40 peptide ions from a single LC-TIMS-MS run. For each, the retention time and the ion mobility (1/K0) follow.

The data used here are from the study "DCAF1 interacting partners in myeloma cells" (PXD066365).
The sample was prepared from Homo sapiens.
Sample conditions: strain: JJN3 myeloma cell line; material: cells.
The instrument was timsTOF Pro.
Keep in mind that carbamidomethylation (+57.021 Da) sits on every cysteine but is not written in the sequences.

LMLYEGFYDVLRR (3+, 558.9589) RT 99.0 min; 1/K0 = 0.840
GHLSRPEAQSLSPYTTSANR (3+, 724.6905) RT 47.0 min; 1/K0 = 0.878
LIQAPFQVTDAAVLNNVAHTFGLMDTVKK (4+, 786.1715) RT 110.3 min; 1/K0 = 1.023
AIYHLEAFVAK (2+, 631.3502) RT 68.2 min; 1/K0 = 0.938
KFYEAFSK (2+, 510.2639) RT 43.5 min; 1/K0 = 0.823
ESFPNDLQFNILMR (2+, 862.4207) RT 103.0 min; 1/K0 = 1.088
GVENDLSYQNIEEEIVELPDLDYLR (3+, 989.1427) RT 114.8 min; 1/K0 = 1.027
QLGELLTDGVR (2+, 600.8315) RT 73.8 min; 1/K0 = 0.932
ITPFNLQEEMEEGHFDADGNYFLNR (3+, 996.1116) RT 101.7 min; 1/K0 = 1.021
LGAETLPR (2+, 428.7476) RT 56.0 min; 1/K0 = 0.790
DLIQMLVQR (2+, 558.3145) RT 97.7 min; 1/K0 = 0.879
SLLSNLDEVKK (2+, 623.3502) RT 62.0 min; 1/K0 = 0.936
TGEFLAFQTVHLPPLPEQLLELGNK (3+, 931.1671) RT 112.3 min; 1/K0 = 1.012
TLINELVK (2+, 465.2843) RT 70.6 min; 1/K0 = 0.820
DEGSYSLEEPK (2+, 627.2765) RT 50.7 min; 1/K0 = 0.906
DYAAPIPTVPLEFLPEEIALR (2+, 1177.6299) RT 116.2 min; 1/K0 = 1.263
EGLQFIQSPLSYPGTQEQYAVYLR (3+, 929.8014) RT 106.0 min; 1/K0 = 1.015
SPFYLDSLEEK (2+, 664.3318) RT 82.1 min; 1/K0 = 0.969
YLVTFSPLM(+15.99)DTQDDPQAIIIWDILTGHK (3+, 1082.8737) RT 116.6 min; 1/K0 = 1.150
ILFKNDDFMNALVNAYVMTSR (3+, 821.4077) RT 110.2 min; 1/K0 = 0.956
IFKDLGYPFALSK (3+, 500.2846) RT 87.7 min; 1/K0 = 0.820
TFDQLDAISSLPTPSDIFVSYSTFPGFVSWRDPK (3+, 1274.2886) RT 115.8 min; 1/K0 = 1.164
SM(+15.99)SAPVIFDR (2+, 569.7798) RT 57.4 min; 1/K0 = 0.860
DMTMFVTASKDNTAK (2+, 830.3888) RT 61.6 min; 1/K0 = 1.073
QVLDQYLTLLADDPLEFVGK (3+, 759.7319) RT 116.5 min; 1/K0 = 1.006
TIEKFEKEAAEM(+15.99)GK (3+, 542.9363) RT 40.9 min; 1/K0 = 0.803
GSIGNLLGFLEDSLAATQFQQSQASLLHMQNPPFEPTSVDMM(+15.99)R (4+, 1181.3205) RT 118.3 min; 1/K0 = 1.226
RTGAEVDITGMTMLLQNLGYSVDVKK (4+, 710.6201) RT 107.1 min; 1/K0 = 0.966
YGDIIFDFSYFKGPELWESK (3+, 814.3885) RT 110.5 min; 1/K0 = 0.928
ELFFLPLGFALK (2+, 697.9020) RT 114.9 min; 1/K0 = 0.994
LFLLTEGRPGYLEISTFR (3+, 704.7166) RT 100.6 min; 1/K0 = 0.897
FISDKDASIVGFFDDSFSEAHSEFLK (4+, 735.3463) RT 107.5 min; 1/K0 = 0.938
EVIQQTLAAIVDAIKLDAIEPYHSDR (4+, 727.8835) RT 115.3 min; 1/K0 = 0.960
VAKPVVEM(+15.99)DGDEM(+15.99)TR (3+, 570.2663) RT 34.9 min; 1/K0 = 0.791
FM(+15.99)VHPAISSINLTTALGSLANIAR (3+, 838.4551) RT 108.8 min; 1/K0 = 1.010
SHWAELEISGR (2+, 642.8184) RT 58.1 min; 1/K0 = 0.931
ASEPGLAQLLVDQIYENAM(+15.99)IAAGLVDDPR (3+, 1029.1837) RT 118.9 min; 1/K0 = 1.202
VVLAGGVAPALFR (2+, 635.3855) RT 90.1 min; 1/K0 = 0.995
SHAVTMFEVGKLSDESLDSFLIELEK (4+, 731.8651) RT 110.2 min; 1/K0 = 0.976
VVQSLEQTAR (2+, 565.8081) RT 38.3 min; 1/K0 = 0.858